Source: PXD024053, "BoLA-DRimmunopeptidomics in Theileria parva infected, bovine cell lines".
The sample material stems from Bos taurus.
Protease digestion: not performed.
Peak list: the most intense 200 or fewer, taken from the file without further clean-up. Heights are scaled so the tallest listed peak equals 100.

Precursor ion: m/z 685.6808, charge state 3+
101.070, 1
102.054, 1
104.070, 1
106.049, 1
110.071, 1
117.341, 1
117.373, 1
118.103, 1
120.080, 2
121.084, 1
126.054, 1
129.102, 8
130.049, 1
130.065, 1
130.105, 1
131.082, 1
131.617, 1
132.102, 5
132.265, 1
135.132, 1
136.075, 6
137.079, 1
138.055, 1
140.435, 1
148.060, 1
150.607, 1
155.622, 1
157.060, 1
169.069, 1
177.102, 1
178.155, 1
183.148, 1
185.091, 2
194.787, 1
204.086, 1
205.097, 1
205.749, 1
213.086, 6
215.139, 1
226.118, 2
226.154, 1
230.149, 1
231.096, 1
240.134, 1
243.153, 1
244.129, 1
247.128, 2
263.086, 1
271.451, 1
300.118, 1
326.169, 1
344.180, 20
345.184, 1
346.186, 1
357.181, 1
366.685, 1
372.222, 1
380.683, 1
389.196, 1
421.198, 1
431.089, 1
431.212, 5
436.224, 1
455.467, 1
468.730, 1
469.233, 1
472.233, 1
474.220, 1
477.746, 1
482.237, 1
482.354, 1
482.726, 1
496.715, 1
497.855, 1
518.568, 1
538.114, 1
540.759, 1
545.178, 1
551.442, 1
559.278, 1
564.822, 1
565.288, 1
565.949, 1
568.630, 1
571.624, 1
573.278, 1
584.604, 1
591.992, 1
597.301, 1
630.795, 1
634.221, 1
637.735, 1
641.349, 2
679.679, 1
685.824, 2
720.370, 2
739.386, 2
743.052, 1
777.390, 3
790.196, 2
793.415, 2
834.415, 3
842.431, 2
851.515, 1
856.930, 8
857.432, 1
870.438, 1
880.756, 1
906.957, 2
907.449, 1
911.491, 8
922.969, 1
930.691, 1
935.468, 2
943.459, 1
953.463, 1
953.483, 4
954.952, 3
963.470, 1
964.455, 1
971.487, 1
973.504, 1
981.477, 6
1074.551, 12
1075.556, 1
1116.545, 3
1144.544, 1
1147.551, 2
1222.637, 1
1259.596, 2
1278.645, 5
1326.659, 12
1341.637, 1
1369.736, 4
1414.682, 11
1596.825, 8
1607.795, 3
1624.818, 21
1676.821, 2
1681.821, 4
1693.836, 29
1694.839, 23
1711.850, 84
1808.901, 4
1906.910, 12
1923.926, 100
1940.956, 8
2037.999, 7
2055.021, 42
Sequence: DKKNYQGFYNRPLSPDL
How sure: 99%
Formula: C93H139N25O28; Error: -0.8 ppm; Share of listed intensity explained: 78%; Bonds covered: 11 of 16; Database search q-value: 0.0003; Protein match: Receptor-type tyrosine-protein phosphatase F (PTPRF, A7MBJ4); Neutral mass: 2054.021 Da; Order taken from the database: D1-K2, N4-Q6, N10-R11, P12-L13
Peaks accounted for: 101.070: Imm-Q | 120.080: Imm-F | 121.084: Imm-F M+1 | 132.102: y_1 | 136.075: Imm-Y | 137.079: Imm-Y M+1 | 177.102: internal GF-CO | 185.091: internal SP | 205.097: internal GF | 213.086: internal PD | 226.118: b_2-H2O | 244.129: b_2 | 247.128: y_2 | 300.118: internal SPD | 326.169: y_3-H2O | 344.180: y_3 | 345.184: y_3 M+1 | 346.186: y_3 M+2 | 372.222: b_3 | 380.683: b_6-NH3²⁺ | 389.196: b_6²⁺ | 431.212: y_4 | 482.237: b_8-H2O²⁺ | 482.726: b_8-NH3²⁺ | 641.349: y_6 | 679.679: p-H2O³⁺ | 777.390: b_6 | 834.415: b_7 | 911.491: y_8 | 953.463: b_16-H2O²⁺ | 953.483: a_8 | 963.470: b_8-H2O | 964.455: b_8-NH3 | 981.477: b_8 | 1074.551: y_9 | 1075.556: y_9 M+1 | 1116.545: a_9 | 1144.544: b_9 | 1278.645: y_11 | 1414.682: b_11 | 1596.825: a_13 | 1607.795: b_13-NH3 | 1624.818: b_13 | 1693.836: b_14-H2O | 1694.839: b_14-H2O M+1 | 1711.850: b_14 | 1808.901: b_15 | 1906.910: b_16-NH3 | 1923.926: b_16 | 2055.021: p